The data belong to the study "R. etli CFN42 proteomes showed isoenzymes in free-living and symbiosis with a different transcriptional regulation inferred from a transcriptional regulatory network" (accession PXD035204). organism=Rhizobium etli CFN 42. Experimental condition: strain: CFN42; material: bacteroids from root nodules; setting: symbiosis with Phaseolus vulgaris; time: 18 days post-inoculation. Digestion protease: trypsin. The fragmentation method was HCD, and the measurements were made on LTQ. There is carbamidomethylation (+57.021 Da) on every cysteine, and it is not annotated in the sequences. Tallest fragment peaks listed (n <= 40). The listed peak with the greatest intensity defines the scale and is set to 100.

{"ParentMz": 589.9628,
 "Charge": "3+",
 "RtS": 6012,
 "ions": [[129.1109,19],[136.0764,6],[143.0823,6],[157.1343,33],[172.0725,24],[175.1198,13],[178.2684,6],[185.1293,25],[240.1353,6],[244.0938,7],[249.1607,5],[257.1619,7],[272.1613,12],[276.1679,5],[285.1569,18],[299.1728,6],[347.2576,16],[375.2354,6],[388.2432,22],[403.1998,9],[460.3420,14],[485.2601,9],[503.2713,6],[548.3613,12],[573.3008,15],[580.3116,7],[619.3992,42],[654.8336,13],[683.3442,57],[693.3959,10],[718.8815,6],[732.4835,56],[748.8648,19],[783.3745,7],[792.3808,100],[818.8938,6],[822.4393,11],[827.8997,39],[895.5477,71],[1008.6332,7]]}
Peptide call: LASMGYTVLEAEN[Deamidated]GRR
Posterior probability: 95%
Lower-ranked matches: none in contention
Modifications: deamidation on N13 | Chemical formula: C74H122N22O26S | Theoretical neutral mass: 1766.8621 Da | Error: +2.5 ppm | Explained intensity: 52% | Bond coverage: 9 of 15 | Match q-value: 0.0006 | Precursor neutral mass: 1766.867 Da | Order not shown by the fragments: T7-E12, G14-R15
Fragment annotation: 175.1198 [y1], 388.2432 [y3], 503.2713 [y4], 573.3008 [y10++], 654.8336 [y11++], 683.3442 [y12++], 748.8648 [y13++], 792.3808 [y14++], 827.8997 [y15++], 185.1293 [b2], 272.1613 [b3], 403.1998 [b4], 485.2601 [y4-H2O], 783.3745 [y14-H2O++], 818.8938 [y15-H2O++], 157.1343 [a2], 136.0764 [imm. Y]